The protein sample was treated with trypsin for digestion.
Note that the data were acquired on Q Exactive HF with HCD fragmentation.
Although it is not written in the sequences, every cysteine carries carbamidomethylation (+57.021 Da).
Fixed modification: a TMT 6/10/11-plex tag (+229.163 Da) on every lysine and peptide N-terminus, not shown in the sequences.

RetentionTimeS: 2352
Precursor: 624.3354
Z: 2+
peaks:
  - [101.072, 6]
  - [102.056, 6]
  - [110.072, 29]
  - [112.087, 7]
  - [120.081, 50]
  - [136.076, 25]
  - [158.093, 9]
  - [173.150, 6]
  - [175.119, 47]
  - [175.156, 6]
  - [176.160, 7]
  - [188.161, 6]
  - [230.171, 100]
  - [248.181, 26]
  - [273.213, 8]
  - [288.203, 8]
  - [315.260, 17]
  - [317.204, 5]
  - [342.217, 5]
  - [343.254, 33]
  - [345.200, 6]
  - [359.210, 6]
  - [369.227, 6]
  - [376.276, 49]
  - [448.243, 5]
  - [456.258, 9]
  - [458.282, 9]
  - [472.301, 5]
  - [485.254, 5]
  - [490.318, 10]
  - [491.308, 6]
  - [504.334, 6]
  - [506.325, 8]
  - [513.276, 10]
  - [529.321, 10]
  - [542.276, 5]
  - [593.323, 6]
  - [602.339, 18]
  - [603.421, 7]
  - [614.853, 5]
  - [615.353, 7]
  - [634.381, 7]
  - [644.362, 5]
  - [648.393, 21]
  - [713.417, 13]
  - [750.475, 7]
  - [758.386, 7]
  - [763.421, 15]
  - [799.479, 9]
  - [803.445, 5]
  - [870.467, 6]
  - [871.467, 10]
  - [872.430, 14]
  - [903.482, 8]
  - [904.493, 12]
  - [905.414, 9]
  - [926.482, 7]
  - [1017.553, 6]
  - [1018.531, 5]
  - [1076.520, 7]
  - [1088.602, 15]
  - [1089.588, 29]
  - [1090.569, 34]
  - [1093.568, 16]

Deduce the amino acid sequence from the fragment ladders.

Precursor: m/z 624.3354; charge: 2+; neutral mass: 1246.656 Da.

y ladder, starting at 19.018 for water plus a proton, read from the C-terminus:
y1 175.119: +156.101 = R
y3 485.254: +310.135 = a gap consistent with F + Y
y ion 905.414: +420.160 = an open gap
Step from the final y ion to the whole peptide (MH+): 342.25 = L/I with the terminal +229.16

From a start of one proton (1.007), the b ions read from the N-terminal end:
b1 343.254: +342.247 = L/I with the terminal +229.16
b2 506.325: +163.071 = Y
b3 634.381: +128.056 = Q
b4 763.421: +129.040 = E
b5 926.482: +163.061 = Y
Spacing between the final b ion and MH+ minus water: 303.17 = a gap consistent with F + R

From b 926.482, y 175.119 and the neutral mass: 147.07 = F

The sequence assigned to this spectrum is LYQEYFR, and its computed mass is 1246.655 Da. Note that the steps do not separate L from I.

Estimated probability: 95%
Peaks accounted for: 230.17 [intact tag], 120.08 [immonium F], 175.12 [y1], 343.25 [b1], 136.08 [immonium Y], 315.26 [a1], 763.42 [b4], 905.41 [y6], 158.09 [y1-NH3], 506.33 [b2], 634.38 [b3], 112.09 [immonium R-NH3], 926.48 [b5], 101.07 [immonium Q], 102.06 [immonium E], 485.25 [y3]